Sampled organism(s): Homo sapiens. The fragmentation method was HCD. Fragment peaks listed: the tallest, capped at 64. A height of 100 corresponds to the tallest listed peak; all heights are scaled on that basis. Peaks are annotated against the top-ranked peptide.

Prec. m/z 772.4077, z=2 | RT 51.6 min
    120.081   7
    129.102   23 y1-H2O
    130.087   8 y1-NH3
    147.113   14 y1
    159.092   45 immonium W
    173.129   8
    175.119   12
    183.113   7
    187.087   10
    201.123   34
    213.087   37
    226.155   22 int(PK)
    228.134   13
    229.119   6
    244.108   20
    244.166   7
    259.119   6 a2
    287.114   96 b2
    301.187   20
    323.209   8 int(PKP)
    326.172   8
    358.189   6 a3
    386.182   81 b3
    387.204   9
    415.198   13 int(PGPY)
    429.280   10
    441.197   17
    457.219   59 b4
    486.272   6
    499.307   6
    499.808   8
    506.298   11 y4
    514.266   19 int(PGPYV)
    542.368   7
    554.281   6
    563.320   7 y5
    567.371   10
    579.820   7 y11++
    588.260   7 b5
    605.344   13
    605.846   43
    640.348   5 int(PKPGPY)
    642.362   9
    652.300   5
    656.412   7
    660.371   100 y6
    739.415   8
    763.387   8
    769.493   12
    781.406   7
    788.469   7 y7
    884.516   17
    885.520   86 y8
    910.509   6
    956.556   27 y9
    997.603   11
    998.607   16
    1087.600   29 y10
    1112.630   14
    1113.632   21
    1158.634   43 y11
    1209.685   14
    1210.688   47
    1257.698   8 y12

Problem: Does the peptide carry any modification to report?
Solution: Yes, this peptide has carbamylation on the N-terminus.

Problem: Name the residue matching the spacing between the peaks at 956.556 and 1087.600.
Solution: A residue mass of 131.040, that of methionine (M), matches the observed gap of 131.044.

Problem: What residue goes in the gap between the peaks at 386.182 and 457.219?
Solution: The gap equals 71.037 and corresponds to alanine (A), which has a residue mass of 71.037.

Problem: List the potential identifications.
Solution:
- [Carbamyl]-GWVAMAPKPGPYVK - firm

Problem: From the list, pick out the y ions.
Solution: y1, y4, y5, y6, y7, y8, y9, y10, y11 and y12.

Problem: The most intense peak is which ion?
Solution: m/z 660.371 is due to y6, that is, the last 6 residues (PGPYVK), charge 1+.

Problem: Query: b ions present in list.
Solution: b2, b3, b4 and b5.

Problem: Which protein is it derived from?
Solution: Adenylyl cyclase-associated protein 1 (CAP1, Q01518), residues 142 to 155.